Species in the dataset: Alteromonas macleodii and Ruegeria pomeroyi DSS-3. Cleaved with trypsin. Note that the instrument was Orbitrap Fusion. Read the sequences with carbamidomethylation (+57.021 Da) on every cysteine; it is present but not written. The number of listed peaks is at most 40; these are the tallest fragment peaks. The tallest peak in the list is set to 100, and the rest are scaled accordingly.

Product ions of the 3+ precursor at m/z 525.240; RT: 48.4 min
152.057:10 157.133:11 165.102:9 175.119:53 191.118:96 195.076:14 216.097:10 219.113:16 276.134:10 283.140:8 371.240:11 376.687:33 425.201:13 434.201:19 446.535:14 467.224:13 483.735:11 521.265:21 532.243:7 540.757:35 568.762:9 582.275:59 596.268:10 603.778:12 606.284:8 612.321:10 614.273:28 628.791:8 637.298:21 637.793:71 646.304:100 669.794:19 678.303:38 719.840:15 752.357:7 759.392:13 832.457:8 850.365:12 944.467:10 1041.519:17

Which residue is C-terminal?
R, arginine.

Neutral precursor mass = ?
1572.698 Da, obtained as 3 × (m/z − 1.00728).

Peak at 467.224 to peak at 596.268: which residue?
Here the gap is 129.044, a match for glutamate (E) with its residue mass of 129.043.

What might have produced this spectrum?
AFQM(+15.99)NVDREYER - 0.99

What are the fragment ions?
175.119  y1
191.118  a2
219.113  b2
276.134  internal FQ
376.687  y5^2
434.201  y6^2
467.224  y3
483.735  y7^2
532.243  y8-NH3^2
540.757  y8^2
582.275  y9-CH4SO^2
596.268  y4
614.273  y9^2
646.304  y10-CH4SO^2
669.794  y10-NH3^2
678.303  y10^2
850.365  y6-NH3

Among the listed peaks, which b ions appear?
b2.

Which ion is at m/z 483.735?
That peak, m/z 483.735, is y7^2: the last 7 residues (VDREYER), charge 2+.

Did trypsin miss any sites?
It contains 1, located after R8.